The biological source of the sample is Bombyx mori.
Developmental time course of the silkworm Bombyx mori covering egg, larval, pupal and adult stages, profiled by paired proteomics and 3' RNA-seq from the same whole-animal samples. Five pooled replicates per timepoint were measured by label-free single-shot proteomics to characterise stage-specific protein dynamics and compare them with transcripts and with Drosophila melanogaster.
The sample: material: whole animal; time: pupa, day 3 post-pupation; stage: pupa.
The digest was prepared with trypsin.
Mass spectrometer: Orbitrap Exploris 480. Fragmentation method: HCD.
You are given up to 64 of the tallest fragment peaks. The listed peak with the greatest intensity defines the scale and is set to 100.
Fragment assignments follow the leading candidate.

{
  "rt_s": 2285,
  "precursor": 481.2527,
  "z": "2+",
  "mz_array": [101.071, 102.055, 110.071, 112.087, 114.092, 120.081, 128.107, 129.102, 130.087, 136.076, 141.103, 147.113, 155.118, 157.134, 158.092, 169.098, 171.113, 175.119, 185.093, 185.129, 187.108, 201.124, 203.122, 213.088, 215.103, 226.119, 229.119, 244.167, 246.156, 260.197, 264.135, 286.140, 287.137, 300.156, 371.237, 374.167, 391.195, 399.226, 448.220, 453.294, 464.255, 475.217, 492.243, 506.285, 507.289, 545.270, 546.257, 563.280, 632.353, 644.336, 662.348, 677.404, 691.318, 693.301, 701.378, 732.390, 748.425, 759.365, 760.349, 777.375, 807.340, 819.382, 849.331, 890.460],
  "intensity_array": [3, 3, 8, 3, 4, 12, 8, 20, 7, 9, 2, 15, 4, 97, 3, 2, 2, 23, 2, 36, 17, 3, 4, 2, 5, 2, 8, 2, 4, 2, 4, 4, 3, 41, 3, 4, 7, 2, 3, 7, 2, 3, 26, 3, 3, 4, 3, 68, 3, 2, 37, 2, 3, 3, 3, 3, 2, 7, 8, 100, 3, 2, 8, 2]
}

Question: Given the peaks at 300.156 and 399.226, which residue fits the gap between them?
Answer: Here the gap is 99.070, a match for valine (V) with its residue mass of 99.068.

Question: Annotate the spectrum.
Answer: imm E = 102.055, imm R-NH3 = 112.087, a2 = 157.134, y1-NH3 = 158.092, int VA = 171.113, y1 = 175.119, b2 = 185.129, int DV-CO = 187.108, int LD-CO = 201.124, int DV = 215.103, int LD = 229.119, int DVA = 286.140, y2-NH3 = 287.137, b3 = 300.156, y3-NH3 = 374.167, y3 = 391.195, b4 = 399.226, y4-NH3 = 475.217, y4 = 492.243, y5-H2O = 545.270, y5-NH3 = 546.257, y5 = 563.280, y6-H2O = 644.336, y6 = 662.348, y7-H2O = 759.365, y7-NH3 = 760.349, y7 = 777.375, y8 = 890.460

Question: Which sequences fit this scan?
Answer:
#1 ALDVATSER	0.99

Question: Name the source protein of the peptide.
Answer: Eukaryotic translation initiation factor 3 subunit A (A0A8R2APM8), residues 745 to 753.

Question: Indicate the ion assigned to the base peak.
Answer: mz=777.375; ion=y7; description=the last 7 residues (DVATSER), charge 1+